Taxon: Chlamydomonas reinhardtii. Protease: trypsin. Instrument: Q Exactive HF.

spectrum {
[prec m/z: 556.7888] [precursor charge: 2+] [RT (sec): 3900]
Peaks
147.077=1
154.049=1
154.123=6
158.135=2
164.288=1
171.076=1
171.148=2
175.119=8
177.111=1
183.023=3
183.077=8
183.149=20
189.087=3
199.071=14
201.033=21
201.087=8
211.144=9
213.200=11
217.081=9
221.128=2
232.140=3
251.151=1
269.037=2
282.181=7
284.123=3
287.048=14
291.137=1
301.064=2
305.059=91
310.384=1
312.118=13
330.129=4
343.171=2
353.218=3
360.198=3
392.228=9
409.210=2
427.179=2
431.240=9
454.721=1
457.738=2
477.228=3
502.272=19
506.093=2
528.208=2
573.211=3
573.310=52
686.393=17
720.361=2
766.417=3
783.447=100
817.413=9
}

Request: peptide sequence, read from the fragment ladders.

Precursor at m/z 556.7888 and 2+, hence neutral mass 1111.563 Da.

y ladder as read from the C-terminus, with water plus a proton (19.018) as the base:
y1 175.119: +156.101 = R
y2 232.140: +57.021 = G
y3 360.198: +128.058 = Q
y4 431.240: +71.042 = A
y5 502.272: +71.032 = A
y6 573.310: +71.038 = A
y7 686.393: +113.083 = L/I
y8 783.447: +97.054 = P
MH+ minus the last y ion: 329.12 = a gap (residues unknown)

b series, read from the N-terminus, starting from a proton (1.007):
b2 201.087: +200.080 = a gap that may be A + E, or C + P (this step gives no order)
b3 330.129: +129.042 = E
b4 427.179: +97.050 = P

Result: [200.080]EPLAAAQGR, incomplete where a mass is shown. Mass does not tell L from I, so L stands for either.

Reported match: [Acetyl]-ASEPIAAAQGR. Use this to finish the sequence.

[Acetyl]-AS weighs 200.080, for the gap of 200.080.
The peptide's calculated mass is 1111.562 Da.

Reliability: 99%
Labelled peaks: 783.447 (y8) | 573.310 (y6) | 183.149 (int. PI-CO) | 502.272 (y5) | 686.393 (y7) | 199.071 (int. SE-H2O) | 312.118 (b3-H2O) | 431.240 (y4) | 211.144 (int. PI) | 392.228 (y8 2+) | 217.081 (int. SE) | 183.077 (b2-H2O) | 175.119 (y1) | 201.087 (b2) | 282.181 (int. PIA) | 330.129 (b3) | 353.218 (int. PIAA) | 360.198 (y3) | 766.417 (y8-NH3) | 232.140 (y2) | 189.087 (int. SE-CO) | 343.171 (y3-NH3) | 427.179 (b4)